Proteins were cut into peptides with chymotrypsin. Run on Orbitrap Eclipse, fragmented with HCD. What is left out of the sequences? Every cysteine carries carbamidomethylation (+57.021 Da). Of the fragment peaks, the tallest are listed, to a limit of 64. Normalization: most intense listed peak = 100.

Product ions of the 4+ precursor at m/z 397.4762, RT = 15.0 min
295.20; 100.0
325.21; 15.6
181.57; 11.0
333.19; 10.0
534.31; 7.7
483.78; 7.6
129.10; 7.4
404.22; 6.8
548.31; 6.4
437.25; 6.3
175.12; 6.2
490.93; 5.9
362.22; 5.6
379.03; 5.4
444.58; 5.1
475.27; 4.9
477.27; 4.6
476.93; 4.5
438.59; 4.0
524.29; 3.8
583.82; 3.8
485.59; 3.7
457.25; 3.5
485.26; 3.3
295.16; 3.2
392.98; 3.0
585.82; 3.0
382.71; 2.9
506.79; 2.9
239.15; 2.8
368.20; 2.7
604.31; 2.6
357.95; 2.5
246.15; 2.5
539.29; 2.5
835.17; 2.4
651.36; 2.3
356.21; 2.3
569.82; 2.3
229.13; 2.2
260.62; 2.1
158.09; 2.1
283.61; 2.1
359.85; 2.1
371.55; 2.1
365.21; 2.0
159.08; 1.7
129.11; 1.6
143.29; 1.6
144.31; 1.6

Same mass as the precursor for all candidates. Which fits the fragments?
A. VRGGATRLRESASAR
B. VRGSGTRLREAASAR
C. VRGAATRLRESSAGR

B
b and y ion matches: 5 for A, 11 for B and 2 for C.

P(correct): 99%
What each peak is:
immonium R 129.11
y1-NH3 158.09
y1 175.12
b5 2+ 229.13
b2-NH3 239.15
y2 246.15
y3 333.19
b10 3+ 371.55
prec-H2O 4+ 392.98
y4 404.22
y8 2+ 437.25
y13 3+ 444.58
b5 457.25
y5 475.27
b9-NH3 2+ 483.78
y9-NH3 2+ 506.79
b10-NH3 2+ 548.31
b11-NH3 2+ 583.82
y11-NH3 2+ 585.82
y6 604.31